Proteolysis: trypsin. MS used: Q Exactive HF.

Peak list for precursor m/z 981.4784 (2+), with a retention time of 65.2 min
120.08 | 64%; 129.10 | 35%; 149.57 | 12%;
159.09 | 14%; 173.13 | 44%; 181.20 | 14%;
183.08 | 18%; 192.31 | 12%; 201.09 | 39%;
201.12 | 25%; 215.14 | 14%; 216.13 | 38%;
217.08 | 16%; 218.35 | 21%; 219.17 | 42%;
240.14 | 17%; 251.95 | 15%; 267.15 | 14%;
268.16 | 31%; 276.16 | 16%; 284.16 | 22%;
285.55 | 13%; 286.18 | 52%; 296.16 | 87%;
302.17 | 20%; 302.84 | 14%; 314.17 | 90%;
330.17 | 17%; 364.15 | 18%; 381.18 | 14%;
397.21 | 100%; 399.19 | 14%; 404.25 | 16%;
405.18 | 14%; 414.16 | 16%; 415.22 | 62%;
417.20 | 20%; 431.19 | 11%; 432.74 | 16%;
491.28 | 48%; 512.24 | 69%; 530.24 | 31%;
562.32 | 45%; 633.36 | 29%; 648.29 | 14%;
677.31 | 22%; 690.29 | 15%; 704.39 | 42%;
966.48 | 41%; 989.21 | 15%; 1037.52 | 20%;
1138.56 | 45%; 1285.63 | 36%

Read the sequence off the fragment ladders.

Precursor (2+) at m/z 981.4784: neutral mass 1960.942 Da.

y series, read from the C-terminus, starting from water plus a proton (19.018):
y2 276.16: +257.14 = a mass that would fit E + K, or R + T
y3 404.25: +128.09 = K
y4 491.28: +87.03 = S
y5 562.32: +71.04 = A
y6 633.36: +71.04 = A
y7 704.39: +71.03 = A
y9 966.48: +262.09 = a mass that would fit D + F, or M + M
y10 1037.52: +71.04 = A
y11 1138.56: +101.04 = T
y12 1285.63: +147.07 = F
Delta mass, final y ion to intact peptide (MH+): 676.32 = a gap of unknown composition

Stepping through the b ions from the N-terminus, beginning from a proton (1.007):
b2 201.09: +200.08 = a mass that would fit A + E
b3 314.17: +113.08 = L/I
b4 415.22: +101.05 = T
b5 530.24: +115.02 = D
b6 677.31: +147.07 = F

Reading, N- to C-terminus: [gap 200.08]LTDFFTA[gap 262.09]AAASK[gap 257.14] (unresolved stretches are given as masses). Each L may be isoleucine.

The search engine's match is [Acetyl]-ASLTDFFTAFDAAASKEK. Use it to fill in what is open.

- [Acetyl]-AS: calculated 200.080, observed 200.08
- FD: calculated 262.095, observed 262.09
- EK: calculated 257.138, observed 257.14
The peptide's calculated mass is 1960.942 Da.

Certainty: 0.99
Assigned peaks:
* 120.08 = F immonium
* 129.10 = y1-H2O
* 173.13 = internal SL-CO
* 183.08 = b2-H2O
* 201.09 = b2
* 201.12 = internal SL
* 215.14 = internal LT
* 216.13 = internal SK
* 217.08 = internal TD
* 276.16 = y2
* 284.16 = internal SLT-H2O
* 286.18 = a3
* 296.16 = b3-H2O
* 302.17 = internal SLT
* 314.17 = b3
* 330.17 = internal LTD
* 364.15 = internal TDF
* 397.21 = b4-H2O
* 404.25 = y3
* 405.18 = internal AFDA
* 415.22 = b4
* 417.20 = internal SLTD
* 491.28 = y4
* 512.24 = b5-H2O
* 530.24 = b5
* 562.32 = y5
* 633.36 = y6
* 677.31 = b6
* 704.39 = y7
* 966.48 = y9
* 1037.52 = y10
* 1138.56 = y11
* 1285.63 = y12